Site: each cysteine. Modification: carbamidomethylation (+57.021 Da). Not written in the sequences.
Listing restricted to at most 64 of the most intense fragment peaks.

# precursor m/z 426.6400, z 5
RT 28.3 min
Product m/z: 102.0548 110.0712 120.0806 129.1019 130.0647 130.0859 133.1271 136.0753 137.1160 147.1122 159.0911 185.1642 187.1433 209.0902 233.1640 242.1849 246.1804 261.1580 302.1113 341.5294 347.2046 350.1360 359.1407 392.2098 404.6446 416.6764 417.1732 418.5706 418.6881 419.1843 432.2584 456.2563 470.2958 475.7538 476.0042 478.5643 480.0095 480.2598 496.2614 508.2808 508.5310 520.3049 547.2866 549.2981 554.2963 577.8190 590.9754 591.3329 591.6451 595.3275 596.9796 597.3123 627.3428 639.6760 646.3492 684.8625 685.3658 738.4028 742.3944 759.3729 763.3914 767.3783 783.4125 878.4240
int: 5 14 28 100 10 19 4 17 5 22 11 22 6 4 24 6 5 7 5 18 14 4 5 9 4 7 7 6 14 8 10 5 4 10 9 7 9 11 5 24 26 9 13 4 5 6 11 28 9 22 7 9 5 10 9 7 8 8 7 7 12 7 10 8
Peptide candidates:
1) VLKEYKDVDKKHVDWVK: high
Monoisotopic mass: 2128.1681 Da
Mass error: -2.1 ppm
From protein: Adenylyl cyclase-associated protein 1 (CAP1, Q01518)
Measured neutral mass: 2128.164 Da
Order not shown by the fragments: V1-L2, Y5-K6
Marked peaks:
147.1122 y1
246.1804 y2
432.2584 y3
547.2866 y4
646.3492 y5
783.4125 y6
392.2098 y6++
456.2563 y7++
520.3049 y8++
347.2046 y8+++
577.8190 y9++
418.5706 y10+++
684.8625 y11++
596.9796 y14+++
639.6760 y15+++
470.2958 b4
129.1019 y1-H2O
130.0859 y1-NH3
185.1642 a2
549.2981 int KEYK
102.0548 imm. E
110.0712 imm. H
136.0753 imm. Y
159.0911 imm. W
597.3123 y14+++ isotope
685.3658 y11++ isotope

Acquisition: Sample species: Homo sapiens. Sample conditions: extract: whole proteome; method: triplex SILAC (light/medium/heavy), basic reversed-phase fractionation, Q Exactive; silac mix: light lenalidomide 1 uM, medium lenalidomide 10 uM, heavy DMSO; fraction: 06. The protease here was trypsin. Dissociation method: HCD.